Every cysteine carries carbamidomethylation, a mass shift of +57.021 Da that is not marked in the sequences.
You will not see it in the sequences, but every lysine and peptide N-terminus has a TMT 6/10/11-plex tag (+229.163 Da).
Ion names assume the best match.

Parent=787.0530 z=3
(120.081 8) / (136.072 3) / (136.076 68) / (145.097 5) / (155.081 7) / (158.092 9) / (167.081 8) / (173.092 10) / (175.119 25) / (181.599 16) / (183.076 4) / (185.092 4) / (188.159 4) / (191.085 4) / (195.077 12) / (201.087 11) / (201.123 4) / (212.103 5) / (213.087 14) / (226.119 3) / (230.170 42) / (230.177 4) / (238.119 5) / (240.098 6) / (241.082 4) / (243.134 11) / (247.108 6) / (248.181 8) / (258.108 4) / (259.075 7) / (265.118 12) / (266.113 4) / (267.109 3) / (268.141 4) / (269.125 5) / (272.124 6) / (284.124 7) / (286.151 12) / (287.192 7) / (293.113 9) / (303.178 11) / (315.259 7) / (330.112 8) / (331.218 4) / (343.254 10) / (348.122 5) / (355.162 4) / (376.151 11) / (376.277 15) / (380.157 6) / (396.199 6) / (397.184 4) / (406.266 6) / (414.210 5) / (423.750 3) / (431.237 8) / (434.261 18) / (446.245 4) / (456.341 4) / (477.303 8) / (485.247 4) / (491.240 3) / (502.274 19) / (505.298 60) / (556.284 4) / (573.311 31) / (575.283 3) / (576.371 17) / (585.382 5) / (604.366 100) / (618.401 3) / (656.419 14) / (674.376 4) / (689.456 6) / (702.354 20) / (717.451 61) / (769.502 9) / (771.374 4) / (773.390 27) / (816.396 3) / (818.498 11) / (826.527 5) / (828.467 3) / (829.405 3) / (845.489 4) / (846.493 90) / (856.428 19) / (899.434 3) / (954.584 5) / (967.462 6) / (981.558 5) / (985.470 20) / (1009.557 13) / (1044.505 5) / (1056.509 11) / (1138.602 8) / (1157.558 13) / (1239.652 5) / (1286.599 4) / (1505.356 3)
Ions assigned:
175.119,y1 +R
303.178,y2 +Q
431.237,y3 +Q
502.274,y4 +A
573.311,y5 +A
702.354,y6 +E
773.390,y7 +A
287.192,b1 +G
434.261,b2 +F
505.298,b3 +A
604.366,b4 +V
717.451,b5 +L
846.493,b6 +E
1009.557,b7 +Y
1138.602,b8 +E
1239.652,b9 +T
158.092,y1-NH3
286.151,y2-NH3
414.210,y3-NH3
485.247,y4-NH3
556.284,y5-NH3
856.428,y8-CH4SO
985.470,y9-CH4SO
1056.509,y10-CH4SO
1157.558,y11-CH4SO
1286.599,y12-CH4SO
406.266,a2
477.303,a3
576.371,a4
689.456,a5
818.498,a6
981.558,a7
145.097,int. TA-CO
155.081,int. TA-H2O
173.092,int. TA
183.076,int. AE-H2O
201.087,int. AE
243.134,int. LE
265.118,int. EY-CO
272.124,int. AEA
293.113,int. EY
330.112,int. AEM[Oxidation]-H2O
348.122,int. AEM[Oxidation]
120.081,F immonium
136.076,Y immonium
230.170,whole tag
Potential peptides: {"GFAVLEYETAEM[Oxidation]AEAAQQR": "near certain"}
Mods: oxidation on M12; Elemental formula: C99[13C]4H160N25[15N]O35S; Cleavages seen: 16 of 18; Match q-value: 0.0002; Neutral mass: 2358.137 Da

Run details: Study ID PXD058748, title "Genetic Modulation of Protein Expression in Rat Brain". The sample derives from Rattus norvegicus. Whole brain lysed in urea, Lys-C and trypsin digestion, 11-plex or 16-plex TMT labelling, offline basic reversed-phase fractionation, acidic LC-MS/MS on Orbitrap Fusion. The sample: material: whole brain. The protein sample was treated with trypsin for digestion. Instrument and fragmentation method: Orbitrap Fusion, HCD.